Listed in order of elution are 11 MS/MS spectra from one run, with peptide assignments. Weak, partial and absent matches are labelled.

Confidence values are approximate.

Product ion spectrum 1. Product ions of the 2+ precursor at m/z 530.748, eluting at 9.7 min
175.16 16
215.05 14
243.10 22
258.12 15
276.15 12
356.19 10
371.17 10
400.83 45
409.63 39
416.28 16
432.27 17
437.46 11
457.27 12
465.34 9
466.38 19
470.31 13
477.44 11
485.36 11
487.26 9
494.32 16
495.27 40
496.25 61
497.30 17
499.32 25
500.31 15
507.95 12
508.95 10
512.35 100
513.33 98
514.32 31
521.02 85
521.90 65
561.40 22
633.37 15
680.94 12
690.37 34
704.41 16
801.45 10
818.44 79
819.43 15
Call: LEQEEQQ(deam)R
Assignment confidence: low, 60%
Other contenders: LEQEEQ(deam)QR (low, 40%)
From protein: Mitochondrial import inner membrane translocase subunit TIM50 (TIMM50, Q3ZCQ8); Position in protein: 318-325
Matched peaks, assuming the first:
175.16: y_1
243.10: b_2
371.17: b_3
409.63: y_6^2
432.27: y_3
561.40: y_4
690.37: y_5
818.44: y_6
819.43: y_6 isotope

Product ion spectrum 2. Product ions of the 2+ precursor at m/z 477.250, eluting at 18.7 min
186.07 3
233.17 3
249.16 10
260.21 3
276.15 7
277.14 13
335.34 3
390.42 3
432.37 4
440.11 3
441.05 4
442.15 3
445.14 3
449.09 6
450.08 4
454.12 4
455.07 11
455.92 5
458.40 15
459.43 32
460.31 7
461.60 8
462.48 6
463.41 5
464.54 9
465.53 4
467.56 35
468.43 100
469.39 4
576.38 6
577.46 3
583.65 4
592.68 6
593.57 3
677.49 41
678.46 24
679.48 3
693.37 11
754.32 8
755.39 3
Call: FQ(deam)TLQTSK
Assignment confidence: very low, 30%
Matched peaks:
249.16: a_2
260.21: b_2-NH3
277.14: b_2
335.34: y_3
468.43: parent-H2O^2
576.38: y_5
677.49: y_6

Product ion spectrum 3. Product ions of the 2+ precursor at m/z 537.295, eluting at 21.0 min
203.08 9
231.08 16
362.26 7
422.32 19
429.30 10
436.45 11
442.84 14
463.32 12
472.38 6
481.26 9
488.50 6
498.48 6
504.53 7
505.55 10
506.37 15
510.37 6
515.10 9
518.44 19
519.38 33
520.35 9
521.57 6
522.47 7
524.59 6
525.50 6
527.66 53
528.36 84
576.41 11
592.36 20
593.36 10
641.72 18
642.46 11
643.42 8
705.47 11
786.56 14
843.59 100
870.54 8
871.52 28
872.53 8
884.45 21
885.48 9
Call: TQ(deam)GPILTASGK
Assignment confidence: high, 98%
From protein: Spermatid perinuclear RNA-binding protein (STRBP, Q96SI9); Position in protein: 502-512; Order not fixed by the main ion series: T1-Q2, P4-I5, A8-S9, G10-K11
Matched peaks:
203.08: a_2
231.08: b_2
362.26: y_4
422.32: y_9^2
463.32: y_5
481.26: b_5-NH3
498.48: b_5
528.36: parent-H2O^2
576.41: y_6
786.56: y_8
843.59: y_9
870.54: b_9

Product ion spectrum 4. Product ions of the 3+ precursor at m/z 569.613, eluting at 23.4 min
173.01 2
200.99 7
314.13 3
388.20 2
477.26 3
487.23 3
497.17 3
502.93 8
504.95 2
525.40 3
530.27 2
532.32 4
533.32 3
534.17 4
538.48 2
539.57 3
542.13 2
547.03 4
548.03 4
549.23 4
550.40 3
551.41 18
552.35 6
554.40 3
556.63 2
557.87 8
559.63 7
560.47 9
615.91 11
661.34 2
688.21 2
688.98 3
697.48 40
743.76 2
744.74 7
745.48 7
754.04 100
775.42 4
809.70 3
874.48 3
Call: AELYKEPTNEELN(deam)R
Assignment confidence: fairly high, 95%
From protein: Nucleolar protein 6 (NOL6, Q9H6R4); Position in protein: 58-71; Order not fixed by the main ion series: A1-E2, P7-T8, E11-R14
Matched peaks:
173.01: a_2
200.99: b_2
314.13: b_3
477.26: b_4
487.23: y_8^2
532.32: y_4
551.41: y_9^2
615.91: y_10^2
661.34: y_5
697.48: y_11^2
754.04: y_12^2
775.42: y_6

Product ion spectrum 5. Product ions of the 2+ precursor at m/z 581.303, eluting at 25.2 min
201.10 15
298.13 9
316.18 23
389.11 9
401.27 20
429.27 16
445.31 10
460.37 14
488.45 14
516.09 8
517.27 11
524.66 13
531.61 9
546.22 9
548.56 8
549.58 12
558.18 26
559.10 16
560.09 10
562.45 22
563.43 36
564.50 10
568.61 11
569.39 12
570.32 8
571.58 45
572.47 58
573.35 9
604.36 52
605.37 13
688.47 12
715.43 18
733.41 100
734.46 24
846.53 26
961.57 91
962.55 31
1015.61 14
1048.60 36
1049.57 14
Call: ISDIQ(deam)SQLEK
Assignment confidence: high, 99%
From protein: ATP-dependent RNA helicase DDX18 (DDX18, Q9NVP1); Position in protein: 558-567; Order not fixed by the main ion series: Q7-E9
Matched peaks:
201.10: b_2
298.13: b_3-H2O
316.18: b_3
401.27: a_4
429.27: b_4
517.27: y_4
558.18: b_5
572.47: parent-H2O^2
604.36: y_5
605.37: y_5 isotope
715.43: y_6-H2O
733.41: y_6
734.46: y_6 isotope
846.53: y_7
961.57: y_8
962.55: y_8 isotope
1015.61: b_9
1048.60: y_9
1049.57: y_9 isotope

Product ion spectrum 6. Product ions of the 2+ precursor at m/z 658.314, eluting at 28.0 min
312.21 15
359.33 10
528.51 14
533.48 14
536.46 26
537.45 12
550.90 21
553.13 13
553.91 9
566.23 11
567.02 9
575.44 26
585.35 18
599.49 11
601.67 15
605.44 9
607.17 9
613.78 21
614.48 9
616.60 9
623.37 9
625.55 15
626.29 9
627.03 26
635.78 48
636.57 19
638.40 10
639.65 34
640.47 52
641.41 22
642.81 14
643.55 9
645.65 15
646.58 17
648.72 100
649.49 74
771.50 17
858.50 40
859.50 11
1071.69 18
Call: IMNVSWSADHR
Assignment confidence: high, 99%
From protein: Lipoamide acyltransferase component of branched-chain alpha-keto acid dehydrogenase complex, mitochondrial (DBT, P11182); Position in protein: 443-453; Order not fixed by the main ion series: I1-M2, S7-D9, H10-R11
Matched peaks:
312.21: y_2
359.33: b_3
536.46: y_9^2
585.35: y_5
771.50: y_6
858.50: y_7
859.50: y_7 isotope
1071.69: y_9

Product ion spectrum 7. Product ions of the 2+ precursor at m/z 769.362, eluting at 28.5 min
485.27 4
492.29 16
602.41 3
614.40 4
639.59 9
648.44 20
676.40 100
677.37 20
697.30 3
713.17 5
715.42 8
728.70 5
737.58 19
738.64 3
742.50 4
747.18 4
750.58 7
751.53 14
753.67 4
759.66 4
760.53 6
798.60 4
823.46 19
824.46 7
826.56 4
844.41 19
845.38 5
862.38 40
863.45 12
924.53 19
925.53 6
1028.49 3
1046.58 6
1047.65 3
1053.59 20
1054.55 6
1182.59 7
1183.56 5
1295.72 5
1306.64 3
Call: LQ(deam)LEETM(ox)PSPYGR
Assignment confidence: high, 98%
From protein: DNA topoisomerase 2-beta (TOP2B, Q02880); Position in protein: 1228-1240; Order not fixed by the main ion series: L1-Q2, P8-S9, P10-Y11, G12-R13
Matched peaks:
485.27: b_4
492.29: y_4
614.40: b_5
639.59: y_11-H2O^2
648.44: y_11^2
676.40: y_6
677.37: y_6 isotope
715.42: b_6
760.53: parent-H2O^2
823.46: y_7
824.46: y_7 isotope
844.41: b_7-H2O
862.38: b_7
863.45: b_7 isotope
924.53: y_8
925.53: y_8 isotope
1028.49: b_9-H2O
1046.58: b_9
1047.65: b_9 isotope
1053.59: y_9
1054.55: y_9 isotope
1182.59: y_10
1183.56: y_10 isotope
1295.72: y_11
1306.64: b_11

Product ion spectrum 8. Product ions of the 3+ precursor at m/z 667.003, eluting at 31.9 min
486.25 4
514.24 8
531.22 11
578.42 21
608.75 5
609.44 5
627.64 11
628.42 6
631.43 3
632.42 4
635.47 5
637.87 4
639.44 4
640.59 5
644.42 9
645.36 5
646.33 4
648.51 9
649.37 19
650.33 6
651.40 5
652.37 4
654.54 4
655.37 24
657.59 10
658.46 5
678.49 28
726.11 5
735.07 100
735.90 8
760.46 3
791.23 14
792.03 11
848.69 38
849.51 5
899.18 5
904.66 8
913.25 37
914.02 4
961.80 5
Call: SSENILTVHEQ(deam)ANVESLK
Assignment confidence: low, 60%
Other contenders: SSENILTVHEQAN(deam)VESLK (very low, 30%)
From protein: Deoxynucleotidyltransferase terminal-interacting protein 2 (DNTTIP2, Q5QJE6); Position in protein: 273-290
Matched peaks, assuming the first:
514.24: b_5-NH3
531.22: b_5
578.42: y_10^2
627.64: y_11^2
644.42: b_6
645.36: b_6 isotope
678.49: y_12^2
735.07: y_13^2
760.46: y_7
791.23: y_14^2
848.69: y_15^2
913.25: y_16^2

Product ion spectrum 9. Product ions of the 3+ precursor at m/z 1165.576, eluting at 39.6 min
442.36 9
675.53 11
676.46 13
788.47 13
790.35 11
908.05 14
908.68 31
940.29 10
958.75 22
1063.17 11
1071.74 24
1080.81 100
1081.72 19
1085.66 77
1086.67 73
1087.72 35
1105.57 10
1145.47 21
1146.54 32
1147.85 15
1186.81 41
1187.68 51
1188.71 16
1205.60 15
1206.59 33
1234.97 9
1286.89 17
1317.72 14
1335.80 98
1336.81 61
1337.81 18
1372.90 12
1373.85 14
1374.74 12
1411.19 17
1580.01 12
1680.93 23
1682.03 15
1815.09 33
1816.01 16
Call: TPKPVEPAASDLEPFTPTDQ(deam)SVTPEAIAQGGQSK
Assignment confidence: medium, 80%
Matched peaks:
675.53: y_7
788.47: y_8
790.35: b_15^2
908.05: y_18^2
940.29: b_18^2
958.75: y_19^2
1071.74: y_21-H2O^2
1080.81: y_21^2
1085.66: y_11
1105.57: b_21^2
1145.47: y_22^2
1146.54: b_22-H2O^2 or b_22-NH3^2
1186.81: y_12
1205.60: b_23^2
1206.59: b_12
1317.72: b_13-H2O
1335.80: b_13
1336.81: b_13 isotope
1372.90: y_14
1373.85: y_27^2
1411.19: b_27^2
1580.01: b_15
1680.93: b_16
1682.03: b_16 isotope
1815.09: y_18
1816.01: y_18 isotope

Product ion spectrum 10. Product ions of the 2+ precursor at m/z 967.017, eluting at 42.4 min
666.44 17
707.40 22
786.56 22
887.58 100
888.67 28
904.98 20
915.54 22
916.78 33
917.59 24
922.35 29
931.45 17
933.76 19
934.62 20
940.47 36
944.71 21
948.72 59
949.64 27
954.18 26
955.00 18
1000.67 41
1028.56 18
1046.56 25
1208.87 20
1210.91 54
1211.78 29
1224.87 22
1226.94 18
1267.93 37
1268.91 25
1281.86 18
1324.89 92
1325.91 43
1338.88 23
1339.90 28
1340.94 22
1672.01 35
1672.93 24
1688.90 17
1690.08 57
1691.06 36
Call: no reliable match

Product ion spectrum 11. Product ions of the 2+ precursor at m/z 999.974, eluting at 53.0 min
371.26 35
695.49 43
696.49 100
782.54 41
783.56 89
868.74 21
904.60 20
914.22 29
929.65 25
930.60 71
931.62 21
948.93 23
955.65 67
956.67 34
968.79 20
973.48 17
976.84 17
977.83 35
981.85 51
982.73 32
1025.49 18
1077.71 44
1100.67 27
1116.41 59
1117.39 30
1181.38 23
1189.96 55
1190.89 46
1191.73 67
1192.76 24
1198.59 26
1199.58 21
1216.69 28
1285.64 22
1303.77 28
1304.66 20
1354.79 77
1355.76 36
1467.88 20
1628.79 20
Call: ATEN(deam)DIYNFFSPLN(deam)PVR
Assignment confidence: fairly high, 85%
Other contenders: ATENDIYN(deam)FFSPLN(deam)PVR (very low, 10%)
Order not fixed by the main ion series: A1-T2, E3-D5, P12-N14, P15-R17
Matched peaks, assuming the first:
371.26: y_3
696.49: y_6
783.56: y_7
904.60: b_8-H2O
914.22: y_15^2
930.60: y_8
931.62: y_8 isotope
1077.71: y_9
1191.73: y_10
1192.76: y_10 isotope
1198.59: b_10-H2O
1216.69: b_10
1285.64: b_11-H2O
1303.77: b_11
1304.66: b_11 isotope
1354.79: y_11
1355.76: y_11 isotope
1467.88: y_12
1628.79: b_14

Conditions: Source species: Homo sapiens. The study maps proteins bound to the long non-coding RNA TUG1 in HEK293T cells by CRISPR-guided proximity biotinylation (CARPID) followed by quantitative mass spectrometry, under normal conditions and after camptothecin treatment. MALAT1-targeted CARPID serves as a specificity comparison. The sample: strain: HEK293T; material: cells; treatment: bait: MALAT1-targeting guide RNA; method: CARPID proximity labelling, LC-MS/MS. Digestion of the proteins employed trypsin. Fragment masses are of low resolution, good to about 0.5 m/z.